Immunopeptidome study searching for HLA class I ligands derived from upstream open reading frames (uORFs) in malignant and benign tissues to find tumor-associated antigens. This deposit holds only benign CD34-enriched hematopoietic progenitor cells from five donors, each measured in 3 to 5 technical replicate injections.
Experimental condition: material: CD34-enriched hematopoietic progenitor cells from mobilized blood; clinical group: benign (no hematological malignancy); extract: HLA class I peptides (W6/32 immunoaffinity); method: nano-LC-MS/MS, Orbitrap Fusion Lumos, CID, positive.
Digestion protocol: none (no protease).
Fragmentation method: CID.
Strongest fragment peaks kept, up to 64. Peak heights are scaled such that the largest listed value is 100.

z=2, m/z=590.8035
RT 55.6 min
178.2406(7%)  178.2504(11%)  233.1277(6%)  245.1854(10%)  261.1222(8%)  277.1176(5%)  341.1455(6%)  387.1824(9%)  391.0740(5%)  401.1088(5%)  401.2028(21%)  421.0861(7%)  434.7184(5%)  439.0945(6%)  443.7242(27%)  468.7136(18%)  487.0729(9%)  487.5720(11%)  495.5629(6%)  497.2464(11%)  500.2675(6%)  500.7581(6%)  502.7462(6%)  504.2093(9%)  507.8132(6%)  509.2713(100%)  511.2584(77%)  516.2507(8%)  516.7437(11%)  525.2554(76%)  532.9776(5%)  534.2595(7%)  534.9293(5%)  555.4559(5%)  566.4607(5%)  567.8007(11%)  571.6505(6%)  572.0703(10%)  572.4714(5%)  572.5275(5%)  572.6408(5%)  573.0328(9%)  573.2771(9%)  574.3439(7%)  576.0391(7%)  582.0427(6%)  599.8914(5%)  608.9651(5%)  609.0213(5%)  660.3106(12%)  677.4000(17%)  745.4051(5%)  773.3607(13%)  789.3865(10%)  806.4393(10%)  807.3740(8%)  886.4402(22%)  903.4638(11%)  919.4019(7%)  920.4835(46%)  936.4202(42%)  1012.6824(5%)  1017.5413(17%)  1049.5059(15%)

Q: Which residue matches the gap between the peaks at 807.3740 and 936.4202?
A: Observed 129.0462, residue mass 129.0426, matched to glutamate (E).

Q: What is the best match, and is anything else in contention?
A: YPNERFELL
ID confidence: 99%

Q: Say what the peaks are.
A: y8^2+ = 509.2713, b8^2+ = 525.2554, y7 = 920.4835, b7 = 936.4202, b7^2+ = 468.7136, y8 = 1017.5413, y5 = 677.4000, b8 = 1049.5059, int PNERFE = 773.3607, b5 = 660.3106, int PNER = 497.2464, b8-NH3^2+ = 516.7437, y7-NH3 = 903.4638, y2 = 245.1854, y6 = 806.4393, b4 = 504.2093, b2 = 261.1222, b8-H2O^2+ = 516.2507, b6 = 807.3740, b7-NH3 = 919.4019, int PNE = 341.1455, y8-NH3^2+ = 500.7581, a2 = 233.1277, y8-H2O^2+ = 500.2675, int FE = 277.1176

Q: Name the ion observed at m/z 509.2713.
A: The peak at m/z 509.2713 belongs to y8^2+, i.e. the last 8 residues (PNERFELL), charge 2+.

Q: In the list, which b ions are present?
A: b2, b4, b5, b6, b7 and b8.

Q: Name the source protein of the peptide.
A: UBX domain-containing protein 7 (UBXN7, O94888), residues 447 to 455.

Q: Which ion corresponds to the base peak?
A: m/z 509.2713 is assigned as y8^2+, that is, the last 8 residues (PNERFELL), charge 2+.